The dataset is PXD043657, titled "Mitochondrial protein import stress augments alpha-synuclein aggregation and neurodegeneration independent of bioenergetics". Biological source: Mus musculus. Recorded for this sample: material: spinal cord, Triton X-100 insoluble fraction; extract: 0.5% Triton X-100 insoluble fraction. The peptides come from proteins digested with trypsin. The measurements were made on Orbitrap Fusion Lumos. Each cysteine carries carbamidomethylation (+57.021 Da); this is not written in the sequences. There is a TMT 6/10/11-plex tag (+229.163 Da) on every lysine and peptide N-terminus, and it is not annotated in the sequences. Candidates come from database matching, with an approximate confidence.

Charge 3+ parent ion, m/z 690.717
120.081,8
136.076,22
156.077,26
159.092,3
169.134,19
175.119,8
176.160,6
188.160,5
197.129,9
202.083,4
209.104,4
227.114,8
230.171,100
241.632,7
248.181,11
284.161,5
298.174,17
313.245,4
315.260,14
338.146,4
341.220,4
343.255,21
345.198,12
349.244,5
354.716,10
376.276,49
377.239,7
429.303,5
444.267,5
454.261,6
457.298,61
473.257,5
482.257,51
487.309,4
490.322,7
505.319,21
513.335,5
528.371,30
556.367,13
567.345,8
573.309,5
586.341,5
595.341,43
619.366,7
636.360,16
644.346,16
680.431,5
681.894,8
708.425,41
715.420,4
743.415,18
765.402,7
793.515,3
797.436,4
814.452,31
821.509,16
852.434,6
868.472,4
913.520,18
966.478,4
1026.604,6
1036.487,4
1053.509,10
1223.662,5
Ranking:
#1 DHLLIPVSNSEMEK (0.99)
Mods: only the fixed ones
Formula: C85[13C]8H154N20[15N]2O28S
Monoisotopic mass: 2069.1233 Da
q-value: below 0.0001
Source protein: N(G),N(G)-dimethylarginine dimethylaminohydrolase 1 (Ddah1, Q9CWS0)
Residues: 254-267
Taxon: Mus musculus
Observed mass: 2069.129 Da
Residues whose order the peaks leave open: P6-V7
Fragment ions:
120.081,8 none
136.076,22 none
156.077,26 none
159.092,3 none
169.134,19 none
175.119,8 none
176.160,6 none
188.160,5 none
197.129,9 none
202.083,4 none
209.104,4 none
227.114,8 none
230.171,100 cleaved tag
241.632,7 b2++
248.181,11 none
284.161,5 PVS internal
298.174,17 b3++
313.245,4 none
315.260,14 none
338.146,4 none
341.220,4 none
343.255,21 none
345.198,12 b1
349.244,5 none
354.716,10 b4++
376.276,49 y1
377.239,7 none
429.303,5 none
444.267,5 none
454.261,6 a2
457.298,61 none
473.257,5 none
482.257,51 b2
487.309,4 y2-H2O
490.322,7 none
505.319,21 y2
513.335,5 none
528.371,30 none
556.367,13 none
567.345,8 a3
573.309,5 none
586.341,5 none
595.341,43 b3
619.366,7 none
636.360,16 y3
644.346,16 none
680.431,5 a4
681.894,8 none
708.425,41 b4
715.420,4 none
743.415,18 none
765.402,7 y4
793.515,3 a5
797.436,4 none
814.452,31 none
821.509,16 b5
852.434,6 y5
868.472,4 none
913.520,18 none
966.478,4 y6
1026.604,6 none
1036.487,4 y7-NH3
1053.509,10 y7
1223.662,5 none